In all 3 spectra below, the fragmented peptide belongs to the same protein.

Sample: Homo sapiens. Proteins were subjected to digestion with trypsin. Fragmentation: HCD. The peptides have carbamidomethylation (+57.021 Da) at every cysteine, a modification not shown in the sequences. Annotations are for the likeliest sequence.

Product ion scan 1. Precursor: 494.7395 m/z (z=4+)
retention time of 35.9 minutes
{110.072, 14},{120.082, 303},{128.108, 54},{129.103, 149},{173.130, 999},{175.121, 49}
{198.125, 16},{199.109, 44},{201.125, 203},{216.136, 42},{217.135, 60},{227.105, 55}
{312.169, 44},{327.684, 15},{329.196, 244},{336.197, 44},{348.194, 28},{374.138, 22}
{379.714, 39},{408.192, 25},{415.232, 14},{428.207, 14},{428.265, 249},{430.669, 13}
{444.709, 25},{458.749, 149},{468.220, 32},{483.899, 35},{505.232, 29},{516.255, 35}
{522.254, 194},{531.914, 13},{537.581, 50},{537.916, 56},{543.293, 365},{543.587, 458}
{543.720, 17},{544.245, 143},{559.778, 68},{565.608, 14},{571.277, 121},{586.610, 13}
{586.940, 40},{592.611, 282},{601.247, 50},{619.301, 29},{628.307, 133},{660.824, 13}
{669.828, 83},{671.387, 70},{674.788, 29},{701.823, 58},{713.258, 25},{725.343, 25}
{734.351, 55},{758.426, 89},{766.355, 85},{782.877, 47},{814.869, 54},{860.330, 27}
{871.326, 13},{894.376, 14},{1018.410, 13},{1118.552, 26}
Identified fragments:
m/z 175.12: y1
m/z 329.20: y3
m/z 428.27: y4
m/z 543.29: y5
m/z 671.39: y6
m/z 336.20: y6^2
m/z 758.43: y7
m/z 379.71: y7^2
m/z 415.23: y8^2
m/z 458.75: y9^2
m/z 1118.55: y11
m/z 559.78: y11^2
m/z 628.31: y12^2
m/z 701.82: y13^2
m/z 468.22: y13^3
m/z 766.36: y14^2
m/z 814.87: y15^2
m/z 543.59: y15^3
m/z 592.61: y16^3
m/z 444.71: y16^4
m/z 201.13: b2
m/z 348.19: b3
m/z 312.17: y3-NH3
m/z 327.68: y6-NH3^2
m/z 619.30: y12-H2O^2
m/z 669.83: y13-CH4SO^2
m/z 734.35: y14-CH4SO^2
m/z 782.88: y15-CH4SO^2
m/z 173.13: a2
m/z 198.13: internal-SK-H2O
m/z 199.11: internal-PE-CO
m/z 216.14: internal-SK
m/z 227.11: internal-PE
m/z 374.14: internal-PEM[+15.9949]
m/z 713.26: internal-PEM[+15.9949]HSD
m/z 110.07: immonium H
m/z 120.08: immonium F
Match: SIFPEM[+15.9949]HSDSASKDVPGR
Est. probability: 0.99

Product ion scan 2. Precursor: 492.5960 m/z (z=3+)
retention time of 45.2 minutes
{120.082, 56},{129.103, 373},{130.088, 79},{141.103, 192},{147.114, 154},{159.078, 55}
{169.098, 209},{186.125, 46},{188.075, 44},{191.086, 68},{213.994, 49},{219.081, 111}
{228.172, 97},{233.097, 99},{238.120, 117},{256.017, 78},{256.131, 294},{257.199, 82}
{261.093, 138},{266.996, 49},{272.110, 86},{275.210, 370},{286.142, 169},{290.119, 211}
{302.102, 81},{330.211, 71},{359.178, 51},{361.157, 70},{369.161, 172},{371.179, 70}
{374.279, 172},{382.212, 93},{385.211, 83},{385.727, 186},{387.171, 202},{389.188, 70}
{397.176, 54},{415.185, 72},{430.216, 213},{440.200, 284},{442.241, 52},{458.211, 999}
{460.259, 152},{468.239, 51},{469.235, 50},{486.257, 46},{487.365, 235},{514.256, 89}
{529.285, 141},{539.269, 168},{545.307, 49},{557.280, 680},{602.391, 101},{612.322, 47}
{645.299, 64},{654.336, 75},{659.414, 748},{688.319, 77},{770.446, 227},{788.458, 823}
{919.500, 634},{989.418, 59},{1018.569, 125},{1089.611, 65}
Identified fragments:
m/z 147.11: y1
m/z 275.21: y2
m/z 374.28: y3
m/z 487.37: y4
m/z 602.39: y5
m/z 659.41: y6
m/z 330.21: y6^2
m/z 788.46: y7
m/z 919.50: y8
m/z 1018.57: y9
m/z 1089.61: y10
m/z 545.31: y10^2
m/z 169.10: b2
m/z 256.13: b3
m/z 387.17: b4
m/z 458.21: b5
m/z 557.28: b6
m/z 688.32: b7
m/z 989.42: b10
m/z 129.10: y1-H2O
m/z 130.09: y1-NH3
m/z 257.20: y2-H2O
m/z 770.45: y7-H2O
m/z 385.73: y7-H2O^2
m/z 238.12: b3-H2O
m/z 369.16: b4-H2O
m/z 440.20: b5-H2O
m/z 539.27: b6-H2O
m/z 141.10: a2
m/z 359.18: a4
m/z 430.22: a5
m/z 529.29: a6
m/z 159.08: internal-AS
m/z 191.09: internal-SM-CO
m/z 219.08: internal-SM
m/z 228.17: internal-VK
m/z 233.10: internal-ME-CO
m/z 261.09: internal-ME
m/z 272.11: internal-ASM-H2O
m/z 286.14: internal-GDL
m/z 290.12: internal-ASM
m/z 302.10: internal-EGD
m/z 361.16: internal-ASMA
m/z 385.21: internal-GDLV
m/z 389.19: internal-SMAV
m/z 415.19: internal-EGDL
Match: PASMAVMEGDLVKK
Est. probability: 0.99

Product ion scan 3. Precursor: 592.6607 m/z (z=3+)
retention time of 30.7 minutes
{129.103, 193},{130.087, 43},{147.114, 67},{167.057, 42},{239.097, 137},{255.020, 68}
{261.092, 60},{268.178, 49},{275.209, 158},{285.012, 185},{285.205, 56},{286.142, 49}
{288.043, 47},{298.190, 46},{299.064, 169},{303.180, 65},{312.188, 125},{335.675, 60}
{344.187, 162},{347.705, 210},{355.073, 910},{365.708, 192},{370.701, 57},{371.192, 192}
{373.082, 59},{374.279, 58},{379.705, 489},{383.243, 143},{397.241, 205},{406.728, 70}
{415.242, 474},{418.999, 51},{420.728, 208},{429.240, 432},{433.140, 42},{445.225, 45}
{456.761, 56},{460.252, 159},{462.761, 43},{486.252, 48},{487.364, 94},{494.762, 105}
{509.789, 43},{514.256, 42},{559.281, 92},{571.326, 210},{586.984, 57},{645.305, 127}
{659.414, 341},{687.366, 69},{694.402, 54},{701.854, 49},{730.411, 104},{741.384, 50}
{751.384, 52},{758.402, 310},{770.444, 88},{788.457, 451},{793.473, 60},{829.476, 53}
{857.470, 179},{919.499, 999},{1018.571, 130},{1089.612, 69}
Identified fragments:
m/z 147.11: y1
m/z 275.21: y2
m/z 374.28: y3
m/z 487.36: y4
m/z 659.41: y6
m/z 788.46: y7
m/z 919.50: y8
m/z 460.25: y8^2
m/z 1018.57: y9
m/z 509.79: y9^2
m/z 1089.61: y10
m/z 285.21: b2
m/z 687.37: b6
m/z 344.19: b6^2
m/z 758.40: b7
m/z 379.71: b7^2
m/z 857.47: b8
m/z 429.24: b8^2
m/z 494.76: b9^2
m/z 559.28: b10^2
m/z 645.31: b12^2
m/z 701.85: b13^2
m/z 751.38: b14^2
m/z 129.10: y1-H2O
m/z 130.09: y1-NH3
m/z 770.44: y7-H2O
m/z 268.18: b2-NH3
m/z 335.68: b6-NH3^2
m/z 694.40: b7-CH4SO
m/z 741.38: b7-NH3
m/z 370.70: b7-H2O^2
m/z 371.19: b7-NH3^2
m/z 793.47: b8-CH4SO
m/z 420.73: b8-NH3^2
m/z 486.25: b9-NH3^2
m/z 730.41: a7
m/z 829.48: a8
m/z 571.33: prec-CH4SO^3
m/z 586.98: prec-NH3^3
m/z 261.09: internal-ME
m/z 286.14: internal-GDL
m/z 433.14: internal-MEGD
Match: KRPASM[+15.9949]AVMEGDLVKK
Est. probability: 0.99

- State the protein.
  Rho GTPase-activating protein 17 (ARHGAP17, Q68EM7).

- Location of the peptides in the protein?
  KRPASMAVMEGDLVKK (480-495), PASMAVMEGDLVKK (482-495), SIFPEMHSDSASKDVPGR (850-867).

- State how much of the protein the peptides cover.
  They cover 4% of the protein, 34 of its 881 residues.